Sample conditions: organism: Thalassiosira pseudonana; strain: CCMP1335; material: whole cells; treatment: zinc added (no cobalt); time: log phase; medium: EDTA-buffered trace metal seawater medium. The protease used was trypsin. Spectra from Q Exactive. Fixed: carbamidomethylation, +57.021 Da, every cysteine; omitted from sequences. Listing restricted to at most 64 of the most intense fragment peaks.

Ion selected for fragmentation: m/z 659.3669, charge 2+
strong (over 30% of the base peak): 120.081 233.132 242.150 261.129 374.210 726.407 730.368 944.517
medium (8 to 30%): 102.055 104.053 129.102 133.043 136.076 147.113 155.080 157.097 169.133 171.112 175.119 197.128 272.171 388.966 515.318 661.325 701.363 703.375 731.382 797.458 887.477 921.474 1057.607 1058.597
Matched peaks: [(147.113, "y(1) +K"), (515.318, "y(5)"), (726.407, "y(7) +PN"), (797.458, "y(8) +A"), (944.517, "y(9) +F"), (1057.607, "y(10) +I"), (261.129, "b(2) +M[Oxidation]I"), (374.210, "b(3) +I"), (129.102, "y(1)-H2O"), (197.128, "b(2)-CH4SO"), (233.132, "a(2)"), (171.112, "internal-VA"), (104.053, "M immonium"), (120.081, "F immonium")]
First choice: M[Oxidation]IIFAPNPTVAK
How sure: 0.99
Molecular formula: C61H100N14O16S
Theoretical neutral mass: 1316.7162 Da
Share of listed intensity explained: 56%
Backbone bonds with an ion: 6 of 11